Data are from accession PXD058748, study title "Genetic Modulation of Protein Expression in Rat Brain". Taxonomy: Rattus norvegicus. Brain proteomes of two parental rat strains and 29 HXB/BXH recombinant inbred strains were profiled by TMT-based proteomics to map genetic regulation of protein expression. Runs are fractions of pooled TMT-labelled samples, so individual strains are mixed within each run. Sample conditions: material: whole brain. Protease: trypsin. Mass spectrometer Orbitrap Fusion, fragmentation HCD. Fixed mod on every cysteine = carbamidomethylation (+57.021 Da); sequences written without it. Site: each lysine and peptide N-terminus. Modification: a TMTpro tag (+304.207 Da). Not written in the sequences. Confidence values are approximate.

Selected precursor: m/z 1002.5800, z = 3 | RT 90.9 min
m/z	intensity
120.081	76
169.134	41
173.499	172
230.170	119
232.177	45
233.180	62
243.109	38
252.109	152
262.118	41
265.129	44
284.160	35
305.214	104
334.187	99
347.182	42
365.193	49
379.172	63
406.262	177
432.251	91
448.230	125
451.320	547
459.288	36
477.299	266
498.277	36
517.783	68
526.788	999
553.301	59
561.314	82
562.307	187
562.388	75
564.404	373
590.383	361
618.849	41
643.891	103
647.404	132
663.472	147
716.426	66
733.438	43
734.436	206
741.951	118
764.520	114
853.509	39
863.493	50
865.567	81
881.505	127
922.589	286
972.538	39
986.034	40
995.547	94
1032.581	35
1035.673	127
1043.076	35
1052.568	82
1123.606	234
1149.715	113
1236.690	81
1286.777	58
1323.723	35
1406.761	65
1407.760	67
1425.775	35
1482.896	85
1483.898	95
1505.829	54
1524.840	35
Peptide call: TAIGSFNGALSTVPVHNLGTTVIK
How sure: firm
Close rivals: n/a
Precursor error: -0.8 ppm | Bond coverage: 21 of 23 | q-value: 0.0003 | Observed mass: 3004.718 Da
Fragment assignments: 120.08 (imm(F)), 243.11 (internal NGA), 252.11 (internal HN), 262.12 (internal FN), 305.21 (tag ion), 334.19 (internal PVH), 365.19 (internal HNL), 406.26 (b1), 448.23 (internal PVHN), 451.32 (y1), 459.29 (b2-H2O), 477.30 (b2), 561.31 (internal PVHNL), 562.39 (a3), 564.40 (y2), 590.38 (b3), 643.89 (y9^2), 647.40 (b4), 663.47 (y3), 716.43 (b5-H2O), 733.44 (y11-NH3^2), 734.44 (b5), 741.95 (y11^2), 764.52 (y4), 853.51 (a6), 863.49 (b6-H2O), 865.57 (y5), 881.51 (b6), 922.59 (y6), 986.03 (b17^2), 995.55 (b7), 1035.67 (y7), 1052.57 (b8), 1123.61 (b9), 1149.72 (y8), 1236.69 (b10), 1286.78 (y9), 1323.72 (b11), 1406.76 (b12-H2O), 1407.76 (b12-H2O 13C), 1482.90 (y11), 1483.90 (y11 13C), 1505.83 (b13-H2O)